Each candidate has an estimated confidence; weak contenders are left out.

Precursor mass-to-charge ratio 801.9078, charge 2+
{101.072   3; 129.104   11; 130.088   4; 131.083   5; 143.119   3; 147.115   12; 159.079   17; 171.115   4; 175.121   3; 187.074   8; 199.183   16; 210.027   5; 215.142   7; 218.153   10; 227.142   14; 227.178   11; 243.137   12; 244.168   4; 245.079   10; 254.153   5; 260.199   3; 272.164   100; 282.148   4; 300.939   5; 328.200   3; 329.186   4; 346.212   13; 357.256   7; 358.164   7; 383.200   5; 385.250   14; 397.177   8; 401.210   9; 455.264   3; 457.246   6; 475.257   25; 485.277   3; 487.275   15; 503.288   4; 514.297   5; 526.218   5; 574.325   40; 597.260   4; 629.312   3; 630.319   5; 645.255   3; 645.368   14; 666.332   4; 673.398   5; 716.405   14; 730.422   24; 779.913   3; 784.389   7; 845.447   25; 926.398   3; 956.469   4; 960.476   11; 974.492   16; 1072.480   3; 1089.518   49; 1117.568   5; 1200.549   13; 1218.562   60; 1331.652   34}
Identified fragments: 101.07 (imm. Q), 129.10 (y1-H2O), 130.09 (y1-NH3), 131.08 (a2), 147.12 (y1), 159.08 (b2), 199.18 (internal-II-CO), 215.14 (internal-IE-CO), 218.15 (y2), 227.18 (internal-II), 243.14 (internal-IE), 244.17 (a3), 245.08 (internal-ED), 254.15 (b3-H2O), 272.16 (b3), 328.20 (y3-H2O), 329.19 (y3-NH3), 346.21 (y3), 357.26 (a4), 358.16 (internal-IED), 385.25 (b4), 457.25 (y4-H2O), 475.26 (y4), 514.30 (b5), 574.33 (y5), 666.33 (y12++), 673.40 (y6), 730.42 (y7), 845.45 (y8), 956.47 (y9-H2O), 974.49 (y9), 1072.48 (y10-NH3), 1089.52 (y10), 1200.55 (y11-H2O), 1218.56 (y11), 1331.65 (y12)
Top hit: SAIIEDEDGVVEQAK 99%
Modified residues: none
Mass error: +14.1 ppm
Intensity explained: 77%
Protein match: ATP-binding cassette domain-containing protein (KIJ07_01250, A0ABS7V113)
Species: Leuconostoc gelidum
Precursor neutral mass: 1601.801 Da
Order taken from the database: S1-A2

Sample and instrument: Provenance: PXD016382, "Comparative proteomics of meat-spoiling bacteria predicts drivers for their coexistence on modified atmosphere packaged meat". Proteins were proteolysed with trypsin. Instrument used: Q Exactive HF-X. Fragmentation used: HCD.